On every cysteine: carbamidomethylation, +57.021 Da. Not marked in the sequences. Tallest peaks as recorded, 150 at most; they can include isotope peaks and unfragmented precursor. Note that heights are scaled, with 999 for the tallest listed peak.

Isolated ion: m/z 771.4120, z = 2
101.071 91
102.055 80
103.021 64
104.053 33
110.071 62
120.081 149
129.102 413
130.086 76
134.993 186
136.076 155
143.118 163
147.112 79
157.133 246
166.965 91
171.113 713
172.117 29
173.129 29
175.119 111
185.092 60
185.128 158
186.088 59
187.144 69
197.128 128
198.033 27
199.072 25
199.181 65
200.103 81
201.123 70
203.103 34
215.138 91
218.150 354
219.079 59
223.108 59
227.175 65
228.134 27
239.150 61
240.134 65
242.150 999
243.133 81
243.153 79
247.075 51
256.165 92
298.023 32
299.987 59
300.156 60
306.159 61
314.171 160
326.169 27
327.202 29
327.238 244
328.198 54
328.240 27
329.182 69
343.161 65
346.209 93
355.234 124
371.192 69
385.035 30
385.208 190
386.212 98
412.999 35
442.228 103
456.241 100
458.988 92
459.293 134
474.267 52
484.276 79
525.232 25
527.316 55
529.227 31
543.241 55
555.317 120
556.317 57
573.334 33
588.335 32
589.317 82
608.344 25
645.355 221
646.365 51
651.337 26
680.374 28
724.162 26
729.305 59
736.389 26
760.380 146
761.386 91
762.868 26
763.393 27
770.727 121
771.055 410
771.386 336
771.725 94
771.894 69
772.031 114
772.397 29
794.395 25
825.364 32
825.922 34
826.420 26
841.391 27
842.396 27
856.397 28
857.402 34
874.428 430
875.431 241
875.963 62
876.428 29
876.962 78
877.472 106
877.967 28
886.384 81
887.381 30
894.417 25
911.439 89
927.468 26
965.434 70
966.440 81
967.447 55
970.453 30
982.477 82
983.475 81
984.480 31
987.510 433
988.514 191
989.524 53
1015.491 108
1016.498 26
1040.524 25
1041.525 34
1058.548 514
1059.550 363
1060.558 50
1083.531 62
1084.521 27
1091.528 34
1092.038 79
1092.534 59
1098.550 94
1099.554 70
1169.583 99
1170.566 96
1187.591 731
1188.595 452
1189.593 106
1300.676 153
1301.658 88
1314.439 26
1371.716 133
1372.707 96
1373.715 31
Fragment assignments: immonium Q at 101.071, immonium E at 102.055, a2 at 143.118, internal-AI-CO at 157.133, b2 at 171.113, b2 iso1 at 172.117, internal-AI at 185.128, y2-NH3 at 201.123, internal-IE-CO at 215.138, y2 at 218.150, internal-LN at 228.134, b3 at 242.150, internal-IE at 243.133, b3 iso1 at 243.153, internal-AAI at 256.165, internal-GEL at 300.156, internal-AIE at 314.171, a4 at 327.238, y3-H2O at 328.198, a4 iso1 at 328.240, y3-NH3 at 329.182, internal-LND at 343.161, y3 at 346.209, b4 at 355.234, internal-ELQ at 371.192, internal-AAIE at 385.208, internal-AAIE iso1 at 386.212, y4 at 459.293, b5 at 484.276, a6 at 527.316, b6 at 555.317, b6 iso1 at 556.317, y5 at 588.335, y6 at 645.355, y7 at 760.380, y7 iso1 at 761.386, y8-NH3 at 857.402, y8 at 874.428, y8 iso1 at 875.431, y8 iso2 at 876.428, y9 at 987.510, y9 iso1 at 988.514, y9 iso2 at 989.524, y10-NH3 at 1041.525, y10 at 1058.548, y10 iso1 at 1059.550, y10 iso2 at 1060.558, b11 at 1083.531, y11-H2O at 1169.583, y11-NH3 at 1170.566, y11 at 1187.591, y11 iso1 at 1188.595, y11 iso2 at 1189.593, y12 at 1300.676, y13 at 1371.716
Interpretation: VAAIEALNDGELQKA (0.99)
Modified residues: none
Molecular formula: C66H112N18O24
Theoretical neutral mass: 1540.8097 Da
Precursor error: -0.2 ppm
Explained intensity: 59%

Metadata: The sample material stems from Homo sapiens. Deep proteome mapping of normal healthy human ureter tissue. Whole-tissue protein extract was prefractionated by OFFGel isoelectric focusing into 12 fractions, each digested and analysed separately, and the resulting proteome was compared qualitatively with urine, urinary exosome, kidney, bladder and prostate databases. Recorded for this sample: run type: fraction series; material: ureter tissue; clinical group: healthy; extract: whole tissue protein extract, OFFGel isoelectric focusing prefractionation, tryptic digest; method: Q Exactive, 120 min reversed-phase gradient, DDA; fraction: OFFGel fraction 1. Ion dissociation was performed by HCD.